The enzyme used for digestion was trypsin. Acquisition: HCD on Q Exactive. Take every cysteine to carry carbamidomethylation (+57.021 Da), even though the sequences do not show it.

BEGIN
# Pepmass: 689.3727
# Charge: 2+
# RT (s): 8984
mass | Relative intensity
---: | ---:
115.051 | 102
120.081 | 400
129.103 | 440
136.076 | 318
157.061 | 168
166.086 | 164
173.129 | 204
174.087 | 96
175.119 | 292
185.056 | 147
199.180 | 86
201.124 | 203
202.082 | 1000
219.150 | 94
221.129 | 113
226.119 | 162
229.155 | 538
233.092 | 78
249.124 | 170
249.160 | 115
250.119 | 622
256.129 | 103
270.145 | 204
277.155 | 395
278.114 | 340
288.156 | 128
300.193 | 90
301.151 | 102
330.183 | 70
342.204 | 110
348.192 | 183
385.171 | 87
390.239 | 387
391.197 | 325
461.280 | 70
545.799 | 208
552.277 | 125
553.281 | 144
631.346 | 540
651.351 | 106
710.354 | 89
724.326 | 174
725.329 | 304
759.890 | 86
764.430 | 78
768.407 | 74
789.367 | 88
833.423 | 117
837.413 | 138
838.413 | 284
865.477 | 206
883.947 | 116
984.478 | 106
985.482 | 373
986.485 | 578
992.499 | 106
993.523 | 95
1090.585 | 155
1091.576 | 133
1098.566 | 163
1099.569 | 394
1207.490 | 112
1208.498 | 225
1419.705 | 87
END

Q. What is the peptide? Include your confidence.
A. SLSPQTLEAYIR
P(correct): 99%
Close rivals: none

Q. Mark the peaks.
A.
  136.076 immonium Y
  173.129 a2
  175.119 y1
  201.124 b2
  270.145 b3-H2O
  288.156 b3
  545.799 y9^2
  651.351 y5
  764.430 y6
  865.477 y7
  1090.585 y9
Further peaks fit a co-eluting peptide: NYLFLGDYVDR, 2+, precursor 687.84. Ions: b2 278.114, b3 391.197, y4 552.277, y6 724.326, y7 837.413, y8 984.478